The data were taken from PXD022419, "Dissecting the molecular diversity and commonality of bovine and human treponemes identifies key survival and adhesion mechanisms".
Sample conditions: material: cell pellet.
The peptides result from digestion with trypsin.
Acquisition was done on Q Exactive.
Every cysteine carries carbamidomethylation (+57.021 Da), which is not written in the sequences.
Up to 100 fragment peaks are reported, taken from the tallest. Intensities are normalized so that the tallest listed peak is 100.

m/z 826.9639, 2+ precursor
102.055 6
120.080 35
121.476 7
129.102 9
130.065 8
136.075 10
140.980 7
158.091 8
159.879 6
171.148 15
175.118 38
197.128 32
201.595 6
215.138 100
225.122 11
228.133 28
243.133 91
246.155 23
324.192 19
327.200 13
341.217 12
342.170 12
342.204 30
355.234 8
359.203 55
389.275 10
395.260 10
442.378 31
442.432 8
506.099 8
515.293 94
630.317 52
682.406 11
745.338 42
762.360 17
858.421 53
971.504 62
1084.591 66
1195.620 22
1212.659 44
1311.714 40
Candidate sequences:
#1 EIVVQLLIDDGVPSR (0.99)
Modified residues: none
Elemental formula: C73H125N19O24
Theoretical neutral mass: 1651.9145 Da
Mass error: -0.7 ppm
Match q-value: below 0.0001
From protein: SCP domain-containing protein (HMPREF9195_00372, A0AA87NRP1)
Residues: 166-180
Neutral mass: 1651.913 Da
Peak assignments: {"215.14": "a2", "515.29": "y5", "243.13": "b2", "1084.59": "y10", "971.50": "y9", "359.20": "y3", "858.42": "y8", "630.32": "y6", "1212.66": "y11", "745.34": "y7", "1311.71": "y12", "175.12": "y1", "197.13": "internal-VP", "342.20": "b3", "228.13": "internal-VQ", "1195.62": "y11-NH3", "324.19": "b3-H2O", "327.20": "internal-VVQ", "342.17": "y3-NH3", "341.22": "internal-VQL", "682.41": "b6", "225.12": "b2-H2O", "355.23": "internal-QLL", "158.09": "y1-NH3", "102.06": "a1"}